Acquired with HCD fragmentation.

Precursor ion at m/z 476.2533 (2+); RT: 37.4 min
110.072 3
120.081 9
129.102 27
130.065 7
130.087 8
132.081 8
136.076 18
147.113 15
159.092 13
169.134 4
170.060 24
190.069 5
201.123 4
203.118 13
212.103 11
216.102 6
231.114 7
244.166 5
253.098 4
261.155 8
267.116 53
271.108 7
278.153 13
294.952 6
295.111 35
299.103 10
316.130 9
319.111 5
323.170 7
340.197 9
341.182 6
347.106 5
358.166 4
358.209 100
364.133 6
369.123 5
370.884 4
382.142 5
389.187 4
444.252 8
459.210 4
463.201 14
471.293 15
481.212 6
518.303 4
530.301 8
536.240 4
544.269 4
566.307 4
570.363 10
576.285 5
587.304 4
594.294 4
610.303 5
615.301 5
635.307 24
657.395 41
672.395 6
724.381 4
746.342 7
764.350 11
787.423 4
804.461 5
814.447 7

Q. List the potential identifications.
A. M(ox)FSVIPNK 0.99

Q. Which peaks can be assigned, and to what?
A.
120.081  F immonium
129.102  y1-H2O
130.087  y1-NH3
147.113  y1
212.103  PN internal
231.114  b2-CH4SO
261.155  y2
267.116  a2
295.111  b2
340.197  y3-H2O
341.182  y3-NH3
358.209  y3
364.133  b3-H2O
382.142  b3
444.252  precursor-CH4SO^2
463.201  b4-H2O
471.293  y4
481.212  b4
530.301  b5-CH4SO
570.363  y5
576.285  b5-H2O
594.294  b5
657.395  y6
804.461  y7

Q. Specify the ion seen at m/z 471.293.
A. The ion observed at m/z 471.293 is y4. It represents the last 4 residues (IPNK), charge 1+.

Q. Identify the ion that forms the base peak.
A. m/z 358.209 is assigned as y3, that is, the last 3 residues (PNK), charge 1+.

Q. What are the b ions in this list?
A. b2, b3, b4 and b5.